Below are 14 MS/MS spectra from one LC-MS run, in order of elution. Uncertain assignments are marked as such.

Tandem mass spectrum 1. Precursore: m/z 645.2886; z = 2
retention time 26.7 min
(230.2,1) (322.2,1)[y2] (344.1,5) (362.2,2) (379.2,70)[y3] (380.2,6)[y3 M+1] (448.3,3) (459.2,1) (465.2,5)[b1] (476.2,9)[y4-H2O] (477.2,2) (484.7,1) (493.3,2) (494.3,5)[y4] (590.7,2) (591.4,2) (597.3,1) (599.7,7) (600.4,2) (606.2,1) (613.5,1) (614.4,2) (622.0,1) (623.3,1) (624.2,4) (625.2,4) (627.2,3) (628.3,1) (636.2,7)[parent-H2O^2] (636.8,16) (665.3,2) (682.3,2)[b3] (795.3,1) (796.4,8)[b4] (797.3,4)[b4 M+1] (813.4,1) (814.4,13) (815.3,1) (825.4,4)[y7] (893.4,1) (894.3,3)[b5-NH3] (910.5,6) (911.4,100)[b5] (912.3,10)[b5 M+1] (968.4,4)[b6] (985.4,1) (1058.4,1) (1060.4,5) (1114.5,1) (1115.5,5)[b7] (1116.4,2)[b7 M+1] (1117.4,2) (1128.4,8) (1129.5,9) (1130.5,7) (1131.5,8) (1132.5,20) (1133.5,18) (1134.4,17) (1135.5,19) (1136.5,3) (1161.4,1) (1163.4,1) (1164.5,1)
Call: [TMTpro]-C[Carbamidomethyl]C[Carbamidomethyl]GNN[Deamidated]GFR (99%)
Mass error: +1.0 ppm; Intensity explained: 54%

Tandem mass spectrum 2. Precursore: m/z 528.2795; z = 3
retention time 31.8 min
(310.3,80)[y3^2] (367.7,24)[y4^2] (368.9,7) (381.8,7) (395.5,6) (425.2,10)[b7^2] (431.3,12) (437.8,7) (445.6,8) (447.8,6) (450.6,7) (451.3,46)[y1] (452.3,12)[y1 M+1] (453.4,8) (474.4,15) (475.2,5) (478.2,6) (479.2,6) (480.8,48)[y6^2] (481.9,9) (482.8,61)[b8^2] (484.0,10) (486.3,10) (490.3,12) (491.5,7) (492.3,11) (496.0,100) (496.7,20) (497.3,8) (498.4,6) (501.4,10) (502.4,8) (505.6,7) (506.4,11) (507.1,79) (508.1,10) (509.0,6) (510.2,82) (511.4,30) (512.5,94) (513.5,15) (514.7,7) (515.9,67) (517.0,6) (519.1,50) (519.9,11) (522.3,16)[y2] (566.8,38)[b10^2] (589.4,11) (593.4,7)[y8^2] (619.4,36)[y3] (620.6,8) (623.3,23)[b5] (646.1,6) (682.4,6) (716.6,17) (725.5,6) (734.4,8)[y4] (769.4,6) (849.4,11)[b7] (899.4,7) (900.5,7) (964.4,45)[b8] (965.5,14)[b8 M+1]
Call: LM[Oxidation]HPQPEDPAK[TMTpro] (90%); else LMHP[Oxidation]QPEDPAK[TMTpro] (5%)
The doubt is over which residue is modified.
Mass error: +1.3 ppm; Intensity explained: 36%

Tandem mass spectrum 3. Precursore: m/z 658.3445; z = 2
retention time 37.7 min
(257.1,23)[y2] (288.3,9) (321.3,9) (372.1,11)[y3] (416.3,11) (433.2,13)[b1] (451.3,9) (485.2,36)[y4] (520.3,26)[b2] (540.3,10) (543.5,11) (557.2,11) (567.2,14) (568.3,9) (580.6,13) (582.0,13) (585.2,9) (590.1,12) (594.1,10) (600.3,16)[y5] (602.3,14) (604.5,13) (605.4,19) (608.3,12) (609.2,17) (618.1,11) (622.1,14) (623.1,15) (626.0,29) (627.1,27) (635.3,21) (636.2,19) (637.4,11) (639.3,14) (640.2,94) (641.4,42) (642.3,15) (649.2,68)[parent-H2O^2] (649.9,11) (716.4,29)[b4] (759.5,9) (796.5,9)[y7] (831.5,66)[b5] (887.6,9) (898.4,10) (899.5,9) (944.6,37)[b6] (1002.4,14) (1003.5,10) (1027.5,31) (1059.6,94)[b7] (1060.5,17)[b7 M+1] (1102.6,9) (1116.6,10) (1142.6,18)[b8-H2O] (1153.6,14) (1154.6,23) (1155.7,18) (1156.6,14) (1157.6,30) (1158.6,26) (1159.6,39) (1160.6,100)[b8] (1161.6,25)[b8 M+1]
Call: [TMTpro]-QSPVDIDTH (99%)
Mass error: +0.3 ppm; Intensity explained: 42%

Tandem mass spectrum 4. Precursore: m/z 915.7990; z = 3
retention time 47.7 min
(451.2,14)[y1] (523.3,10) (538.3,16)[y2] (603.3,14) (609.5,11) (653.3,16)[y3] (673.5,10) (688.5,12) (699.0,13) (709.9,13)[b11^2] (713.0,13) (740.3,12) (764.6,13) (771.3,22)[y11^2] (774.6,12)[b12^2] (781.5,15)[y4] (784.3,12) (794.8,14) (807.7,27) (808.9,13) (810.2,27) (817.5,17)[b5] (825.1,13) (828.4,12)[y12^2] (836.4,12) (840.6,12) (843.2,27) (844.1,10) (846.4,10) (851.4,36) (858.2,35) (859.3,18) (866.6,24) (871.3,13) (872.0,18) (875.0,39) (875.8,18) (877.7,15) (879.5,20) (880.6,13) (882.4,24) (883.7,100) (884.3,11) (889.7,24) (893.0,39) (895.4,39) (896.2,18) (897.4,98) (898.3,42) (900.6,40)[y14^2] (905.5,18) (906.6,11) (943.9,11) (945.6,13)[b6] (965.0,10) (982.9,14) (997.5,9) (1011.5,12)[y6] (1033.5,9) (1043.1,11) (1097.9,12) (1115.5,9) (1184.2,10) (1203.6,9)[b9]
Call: [TMTpro]-VDNALQSGNSQESVTEQDSK[TMTpro] via the M+1 peak (70%)

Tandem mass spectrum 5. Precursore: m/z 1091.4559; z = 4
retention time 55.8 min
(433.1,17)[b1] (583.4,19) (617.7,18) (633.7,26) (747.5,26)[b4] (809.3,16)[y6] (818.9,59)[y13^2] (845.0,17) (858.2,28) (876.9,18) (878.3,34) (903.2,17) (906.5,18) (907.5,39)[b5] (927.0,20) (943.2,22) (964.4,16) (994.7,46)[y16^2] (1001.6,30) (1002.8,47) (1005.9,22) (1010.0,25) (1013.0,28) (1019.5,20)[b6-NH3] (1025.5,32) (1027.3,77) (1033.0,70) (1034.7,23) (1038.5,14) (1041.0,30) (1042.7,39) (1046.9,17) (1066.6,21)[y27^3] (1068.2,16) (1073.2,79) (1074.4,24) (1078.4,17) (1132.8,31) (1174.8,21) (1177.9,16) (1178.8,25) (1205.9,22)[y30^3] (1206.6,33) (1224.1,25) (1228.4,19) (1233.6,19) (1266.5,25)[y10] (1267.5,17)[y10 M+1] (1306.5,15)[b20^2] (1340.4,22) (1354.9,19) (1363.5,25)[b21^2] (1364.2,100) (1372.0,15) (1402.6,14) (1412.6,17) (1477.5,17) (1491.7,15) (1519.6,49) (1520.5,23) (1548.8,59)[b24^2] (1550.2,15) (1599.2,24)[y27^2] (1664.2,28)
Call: [TMTpro]-QNTVC[Carbamidomethyl]EEC[Carbamidomethyl]PDGTYSDEANHVDPC[Carbamidomethyl]LPC[Carbamidomethyl]TVC[Carbamidomethyl]EDTER via the M+1 peak (80%); else [TMTpro]-QNTVC[Carbamidomethyl]EEC[Carbamidomethyl]PDGTYSDEAN[Deamidated]HVDPC[Carbamidomethyl]LPC[Carbamidomethyl]TVC[Carbamidomethyl]EDTER (10%)
A deamidated peptide is hard to tell from a heavier isotope of the unmodified one.

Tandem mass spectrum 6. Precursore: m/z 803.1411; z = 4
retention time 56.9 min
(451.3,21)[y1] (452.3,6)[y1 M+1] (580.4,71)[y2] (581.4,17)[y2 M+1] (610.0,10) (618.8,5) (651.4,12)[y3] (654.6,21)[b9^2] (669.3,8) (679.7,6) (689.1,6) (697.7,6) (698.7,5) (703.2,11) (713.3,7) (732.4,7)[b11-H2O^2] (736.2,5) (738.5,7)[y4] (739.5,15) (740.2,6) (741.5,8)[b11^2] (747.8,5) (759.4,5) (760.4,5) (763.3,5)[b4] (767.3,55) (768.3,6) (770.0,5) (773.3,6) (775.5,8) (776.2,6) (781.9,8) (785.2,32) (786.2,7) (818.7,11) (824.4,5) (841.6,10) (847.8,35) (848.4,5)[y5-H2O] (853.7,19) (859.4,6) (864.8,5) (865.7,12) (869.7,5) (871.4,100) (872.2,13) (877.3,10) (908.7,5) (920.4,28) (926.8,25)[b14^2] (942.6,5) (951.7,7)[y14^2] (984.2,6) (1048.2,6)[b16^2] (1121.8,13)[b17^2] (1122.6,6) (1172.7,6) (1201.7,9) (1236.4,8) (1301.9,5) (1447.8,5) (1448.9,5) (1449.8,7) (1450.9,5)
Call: [TMTpro]-NQSEEQSEASSEQLDQFTQSAEK[TMTpro] via the M+1 peak (90%)
Intensity explained: 29%

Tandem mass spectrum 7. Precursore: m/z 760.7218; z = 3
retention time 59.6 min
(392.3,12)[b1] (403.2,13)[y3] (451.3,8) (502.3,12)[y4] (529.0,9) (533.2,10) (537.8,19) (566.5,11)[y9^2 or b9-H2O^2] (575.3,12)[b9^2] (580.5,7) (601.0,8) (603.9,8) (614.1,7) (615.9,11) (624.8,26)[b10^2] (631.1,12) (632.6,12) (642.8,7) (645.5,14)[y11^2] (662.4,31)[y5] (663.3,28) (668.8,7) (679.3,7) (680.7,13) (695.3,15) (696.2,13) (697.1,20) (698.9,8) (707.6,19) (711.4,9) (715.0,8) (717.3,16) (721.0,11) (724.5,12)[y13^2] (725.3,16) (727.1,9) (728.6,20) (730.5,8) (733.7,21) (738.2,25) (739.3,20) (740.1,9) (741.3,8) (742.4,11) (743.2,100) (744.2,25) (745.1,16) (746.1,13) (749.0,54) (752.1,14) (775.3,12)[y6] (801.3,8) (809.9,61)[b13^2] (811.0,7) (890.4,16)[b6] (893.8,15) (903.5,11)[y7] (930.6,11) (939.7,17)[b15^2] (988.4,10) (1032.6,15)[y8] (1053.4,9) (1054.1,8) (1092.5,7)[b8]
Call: [TMTpro]-SPQTN[Deamidated]GTTGVEQIC[Carbamidomethyl]VDIR (85%)
Mass error: +2.1 ppm; Intensity explained: 28%

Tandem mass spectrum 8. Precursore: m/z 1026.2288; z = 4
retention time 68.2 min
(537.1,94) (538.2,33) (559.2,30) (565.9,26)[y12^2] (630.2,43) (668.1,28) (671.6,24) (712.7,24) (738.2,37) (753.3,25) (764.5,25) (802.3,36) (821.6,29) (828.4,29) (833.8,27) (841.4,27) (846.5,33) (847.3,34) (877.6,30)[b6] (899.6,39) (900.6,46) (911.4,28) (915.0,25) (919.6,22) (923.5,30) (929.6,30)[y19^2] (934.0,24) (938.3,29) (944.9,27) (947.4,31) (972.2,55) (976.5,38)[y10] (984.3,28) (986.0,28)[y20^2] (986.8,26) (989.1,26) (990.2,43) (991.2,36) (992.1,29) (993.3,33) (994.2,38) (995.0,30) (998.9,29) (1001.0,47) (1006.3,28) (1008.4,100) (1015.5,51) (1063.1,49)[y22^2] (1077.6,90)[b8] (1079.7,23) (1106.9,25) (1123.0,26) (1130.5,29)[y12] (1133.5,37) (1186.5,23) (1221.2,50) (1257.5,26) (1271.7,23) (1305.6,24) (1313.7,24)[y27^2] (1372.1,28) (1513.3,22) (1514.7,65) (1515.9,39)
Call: [TMTpro]-VGDSVDAEGPAGDSVDAEGPLGDNIQAEGPAGDSVDAEGR via the M+2 peak (90%)
Intensity explained: 15%

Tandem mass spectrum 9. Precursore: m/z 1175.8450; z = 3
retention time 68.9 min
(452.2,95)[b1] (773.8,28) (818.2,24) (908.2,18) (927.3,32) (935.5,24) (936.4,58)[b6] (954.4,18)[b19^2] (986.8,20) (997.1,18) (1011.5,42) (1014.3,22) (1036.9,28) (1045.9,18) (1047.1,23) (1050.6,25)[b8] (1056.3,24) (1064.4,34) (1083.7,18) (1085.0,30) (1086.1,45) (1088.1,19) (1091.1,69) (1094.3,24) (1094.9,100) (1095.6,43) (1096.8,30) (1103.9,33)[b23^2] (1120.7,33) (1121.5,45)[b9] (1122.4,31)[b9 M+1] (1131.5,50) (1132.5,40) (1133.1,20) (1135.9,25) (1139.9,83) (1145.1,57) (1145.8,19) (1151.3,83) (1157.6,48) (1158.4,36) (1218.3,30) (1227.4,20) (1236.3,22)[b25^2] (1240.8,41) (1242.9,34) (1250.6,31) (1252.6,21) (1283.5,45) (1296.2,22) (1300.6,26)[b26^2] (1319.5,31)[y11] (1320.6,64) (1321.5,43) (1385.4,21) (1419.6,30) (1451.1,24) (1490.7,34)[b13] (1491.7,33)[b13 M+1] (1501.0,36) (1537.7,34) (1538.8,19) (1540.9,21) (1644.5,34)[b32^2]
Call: [TMTpro]-FPSGN[Deamidated]QGGAGPSQGSGGGTGGSVYTEDNDDDLYG (40%); else [TMTpro]-FPSGNQ[Deamidated]GGAGPSQGSGGGTGGSVYTEDNDDDLYG (10%)
The doubt is over which residue is modified.

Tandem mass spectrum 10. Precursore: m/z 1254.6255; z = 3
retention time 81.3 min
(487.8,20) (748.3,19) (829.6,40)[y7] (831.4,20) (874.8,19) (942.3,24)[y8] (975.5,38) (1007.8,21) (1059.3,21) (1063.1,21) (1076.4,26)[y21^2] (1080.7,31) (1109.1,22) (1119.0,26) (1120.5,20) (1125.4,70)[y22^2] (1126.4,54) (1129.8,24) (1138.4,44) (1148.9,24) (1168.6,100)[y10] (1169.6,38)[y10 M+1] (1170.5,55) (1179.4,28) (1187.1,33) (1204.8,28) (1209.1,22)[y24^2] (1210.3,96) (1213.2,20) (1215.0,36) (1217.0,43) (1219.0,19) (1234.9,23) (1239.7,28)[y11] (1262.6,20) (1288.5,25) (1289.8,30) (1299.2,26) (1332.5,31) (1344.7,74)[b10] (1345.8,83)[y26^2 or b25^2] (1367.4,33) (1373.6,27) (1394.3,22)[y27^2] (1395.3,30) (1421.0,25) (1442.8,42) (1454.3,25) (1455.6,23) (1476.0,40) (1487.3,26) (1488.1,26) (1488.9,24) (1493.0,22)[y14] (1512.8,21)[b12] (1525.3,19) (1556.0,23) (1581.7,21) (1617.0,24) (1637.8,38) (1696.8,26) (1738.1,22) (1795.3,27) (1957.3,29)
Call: [TMTpro]-AIGPTETPSWPAPDAAAEDSPGVAPELPEDEAIR via the M+1 peak (90%)
Intensity explained: 28%

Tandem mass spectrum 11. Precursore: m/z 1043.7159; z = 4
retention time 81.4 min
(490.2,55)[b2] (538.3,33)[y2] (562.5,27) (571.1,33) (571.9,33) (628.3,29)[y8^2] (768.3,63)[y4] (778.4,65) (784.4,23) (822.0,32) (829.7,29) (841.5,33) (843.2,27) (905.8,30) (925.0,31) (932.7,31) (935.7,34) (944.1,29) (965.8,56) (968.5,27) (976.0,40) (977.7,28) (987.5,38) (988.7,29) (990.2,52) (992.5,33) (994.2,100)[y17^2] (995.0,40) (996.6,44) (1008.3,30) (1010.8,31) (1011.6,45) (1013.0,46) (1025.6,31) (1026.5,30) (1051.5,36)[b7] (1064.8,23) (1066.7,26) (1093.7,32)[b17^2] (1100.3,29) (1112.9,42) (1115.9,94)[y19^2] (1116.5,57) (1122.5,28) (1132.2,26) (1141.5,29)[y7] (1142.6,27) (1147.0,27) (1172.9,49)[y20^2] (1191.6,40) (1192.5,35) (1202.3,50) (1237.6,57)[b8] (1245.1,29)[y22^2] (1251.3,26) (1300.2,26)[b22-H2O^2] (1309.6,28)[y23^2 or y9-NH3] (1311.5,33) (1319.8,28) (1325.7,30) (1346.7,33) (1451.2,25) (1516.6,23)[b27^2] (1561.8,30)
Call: [TMTpro]-GQPYATEWSDDESGNPFGGSETN[Deamidated]GGANPFEDDSK[TMTpro] (55%); else [TMTpro]-GQPYATEWSDDESGN[Deamidated]PFGGSETNGGANPFEDDSK[TMTpro] (5%)
The doubt is over which residue is modified.

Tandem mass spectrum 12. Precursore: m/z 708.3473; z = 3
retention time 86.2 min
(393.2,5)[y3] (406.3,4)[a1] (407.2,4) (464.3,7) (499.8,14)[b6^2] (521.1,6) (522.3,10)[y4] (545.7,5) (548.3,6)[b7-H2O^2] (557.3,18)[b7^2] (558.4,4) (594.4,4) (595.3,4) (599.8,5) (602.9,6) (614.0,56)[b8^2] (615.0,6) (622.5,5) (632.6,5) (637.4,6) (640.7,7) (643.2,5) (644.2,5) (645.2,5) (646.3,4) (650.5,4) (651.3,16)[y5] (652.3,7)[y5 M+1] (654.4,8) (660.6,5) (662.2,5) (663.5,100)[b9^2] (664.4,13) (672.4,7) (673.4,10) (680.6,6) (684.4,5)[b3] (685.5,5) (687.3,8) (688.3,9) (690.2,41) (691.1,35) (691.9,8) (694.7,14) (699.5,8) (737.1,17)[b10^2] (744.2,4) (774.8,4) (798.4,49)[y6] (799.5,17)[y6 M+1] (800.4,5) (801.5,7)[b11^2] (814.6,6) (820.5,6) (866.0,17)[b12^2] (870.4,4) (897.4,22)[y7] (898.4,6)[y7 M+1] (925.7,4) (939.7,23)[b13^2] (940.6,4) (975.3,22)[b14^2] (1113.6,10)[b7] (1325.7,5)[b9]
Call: [TMTpro]-ESYQDAN[Deamidated]LVFEEFAR (80%); else [TMTpro]-ESYQ[Deamidated]DANLVFEEFAR (5%)
The doubt is over which residue is modified.

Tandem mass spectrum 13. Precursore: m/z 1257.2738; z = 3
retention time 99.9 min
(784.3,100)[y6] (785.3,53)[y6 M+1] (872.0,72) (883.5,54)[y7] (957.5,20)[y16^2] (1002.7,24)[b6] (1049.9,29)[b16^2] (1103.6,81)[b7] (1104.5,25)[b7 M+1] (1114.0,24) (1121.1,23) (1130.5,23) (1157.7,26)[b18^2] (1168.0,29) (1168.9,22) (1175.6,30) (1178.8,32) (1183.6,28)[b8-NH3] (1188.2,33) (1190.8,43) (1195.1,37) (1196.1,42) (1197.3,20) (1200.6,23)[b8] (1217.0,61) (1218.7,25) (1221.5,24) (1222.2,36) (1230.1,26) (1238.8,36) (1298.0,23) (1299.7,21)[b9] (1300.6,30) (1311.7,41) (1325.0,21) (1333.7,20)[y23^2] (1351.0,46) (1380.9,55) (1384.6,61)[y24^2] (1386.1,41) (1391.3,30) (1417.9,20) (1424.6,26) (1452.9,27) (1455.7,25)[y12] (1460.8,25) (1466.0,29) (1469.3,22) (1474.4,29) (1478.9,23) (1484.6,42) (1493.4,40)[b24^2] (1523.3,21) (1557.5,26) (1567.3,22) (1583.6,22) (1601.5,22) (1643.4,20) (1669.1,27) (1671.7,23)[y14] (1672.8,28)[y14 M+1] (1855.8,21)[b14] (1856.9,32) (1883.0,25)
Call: [TMTpro]-EVPENETPVDTNLIELDTNDDDIVFEDFAR via the M+1 peak (90%)
Intensity explained: 34%

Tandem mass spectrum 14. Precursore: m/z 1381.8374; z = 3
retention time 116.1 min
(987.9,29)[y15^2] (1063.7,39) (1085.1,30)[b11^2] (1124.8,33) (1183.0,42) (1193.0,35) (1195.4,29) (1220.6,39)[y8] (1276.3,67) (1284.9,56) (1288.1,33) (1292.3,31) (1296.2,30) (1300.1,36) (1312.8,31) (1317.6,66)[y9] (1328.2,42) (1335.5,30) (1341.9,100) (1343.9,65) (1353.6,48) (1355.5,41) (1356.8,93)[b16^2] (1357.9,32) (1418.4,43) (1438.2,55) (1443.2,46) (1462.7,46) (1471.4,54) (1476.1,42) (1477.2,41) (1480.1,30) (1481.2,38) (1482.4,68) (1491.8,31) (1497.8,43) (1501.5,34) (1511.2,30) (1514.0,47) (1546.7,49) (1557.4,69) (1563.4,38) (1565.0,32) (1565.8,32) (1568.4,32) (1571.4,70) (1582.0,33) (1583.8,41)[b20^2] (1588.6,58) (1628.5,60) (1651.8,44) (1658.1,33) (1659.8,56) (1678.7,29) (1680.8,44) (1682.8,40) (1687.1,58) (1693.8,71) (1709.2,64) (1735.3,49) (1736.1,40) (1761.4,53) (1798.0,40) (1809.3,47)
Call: [TMTpro]-VLEIPYK[TMTpro]GK[TMTpro]DLSMIVLLPNEIDGLQK[TMTpro] via the M+1 peak (35%); else [TMTpro]-QLSESEYVGK[TMTpro]VSLLLFLANSK[TMTpro]IVLFK[TMTpro] via the M+1 peak (15%)
Different peptides fit this precursor.

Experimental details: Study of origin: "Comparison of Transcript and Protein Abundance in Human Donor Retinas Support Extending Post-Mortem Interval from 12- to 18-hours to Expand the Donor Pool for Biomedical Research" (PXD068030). Sample source (organism): Homo sapiens. Experimental condition: material: retina (macular punch inferior to fovea); mixed in multiplex: post-mortem interval 12 h and 18 h, 7 donors; fraction: high pH fraction 17% acetonitrile. Cleavage enzyme: trypsin. For these measurements the instrument was Orbitrap Eclipse and fragmentation was done by CID. The fragment scans are low resolution (about ±0.5 m/z).